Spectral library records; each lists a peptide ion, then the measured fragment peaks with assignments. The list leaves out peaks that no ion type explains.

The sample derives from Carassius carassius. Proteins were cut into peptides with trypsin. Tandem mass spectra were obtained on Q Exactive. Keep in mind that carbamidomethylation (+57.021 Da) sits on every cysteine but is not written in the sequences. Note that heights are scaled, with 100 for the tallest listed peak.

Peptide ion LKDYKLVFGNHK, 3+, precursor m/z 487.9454
> 266.160, 14.2 <y2-H2O>
> 284.172, 11.1 <y2>
> 357.211, 14.1 <b3>
> 455.230, 32.7 <y4>
> 520.278, 15.2 <b4>
> 585.283, 21.0 <y5-NH3>
> 602.306, 100.0 <y5>
> 610.821, 17.1 <y10 2+>
> 630.364, 15.4 <b5-H2O>
> 648.365, 11.3 <b5>
> 701.372, 70.5 <y6>
> 814.455, 52.3 <y7>
Confidence in the match: 0.99

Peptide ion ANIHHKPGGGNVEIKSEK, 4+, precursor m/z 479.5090
> 169.061, 5.9 <b2-NH3>
> 186.088, 16.9 <b2>
> 251.150, 6.5 <internal IH>
> 258.145, 4.2 <y2-H2O>
> 266.162, 13.7 <internal HK>
> 275.125, 10.1 <internal HH>
> 363.188, 27.7 <y3>
> 383.166, 6.6 <internal PGGGN>
> 403.222, 5.1 <internal HHK>
> 436.232, 9.4 <b4>
> 473.269, 5.1 <y4-H2O>
> 491.284, 21.8 <y4>
> 533.769, 4.2 <b11-NH3 2+>
> 545.294, 8.1 <a5>
> 573.286, 10.5 <b5>
> 599.318, 5.9 <y12-NH3 2+>
> 604.370, 38.1 <y5>
> 701.383, 14.3 <b6>
> 715.400, 4.5 <y6-H2O>
> 733.413, 18.4 <y6>
> 832.472, 5.9 <y7>
> 1060.566, 7.4 <y10>
> 1083.547, 51.0 <b11>
> 1117.584, 18.9 <y11>
> 1154.620, 15.3 <a12>
> 1182.614, 34.9 <b12>
> 1214.647, 100.0 <y12>
> 1311.659, 28.9 <b13>
> 1479.779, 19.8 <y14>
> 1616.850, 38.6 <y15>
> 1915.013, 54.7 <precursor>
Confidence in the match: 0.99

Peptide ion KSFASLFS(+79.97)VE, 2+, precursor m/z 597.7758
> 316.155, 29.9 <y3-H3PO4>
> 463.216, 48.7 <y4-H3PO4>
> 475.265, 56.7 <b9-H3PO4 2+>
> 521.272, 55.8 <b5>
> 634.352, 78.8 <b6>
> 781.425, 58.2 <b7>
> 850.441, 82.5 <b8-H3PO4>
> 949.509, 100.0 <b9-H3PO4>
Confidence in the match: 0.99

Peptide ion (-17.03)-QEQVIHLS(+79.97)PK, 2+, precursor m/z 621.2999
> 226.155, 4.2 <y2-H2O>
> 241.081, 14.4 <b2>
> 244.166, 28.4 <y2>
> 251.149, 3.3 <internal IH>
> 258.108, 3.8 <internal EQ>
> 313.188, 14.5 <y3-H3PO4>
> 341.147, 3.5 <a3>
> 369.140, 100.0 <b3>
> 411.163, 7.1 <y3>
> 426.270, 20.8 <y4-H3PO4>
> 440.214, 17.1 <a4>
> 468.209, 28.8 <b4>
> 563.328, 45.3 <y5-H3PO4>
> 661.304, 35.6 <y5>
> 676.413, 48.1 <y6-H3PO4>
> 718.348, 20.5 <b6>
> 774.393, 30.3 <y6>
> 775.490, 7.0 <y7-H3PO4>
> 900.458, 37.4 <b8-H3PO4>
> 1241.592, 39.0 <precursor>
Confidence in the match: 0.99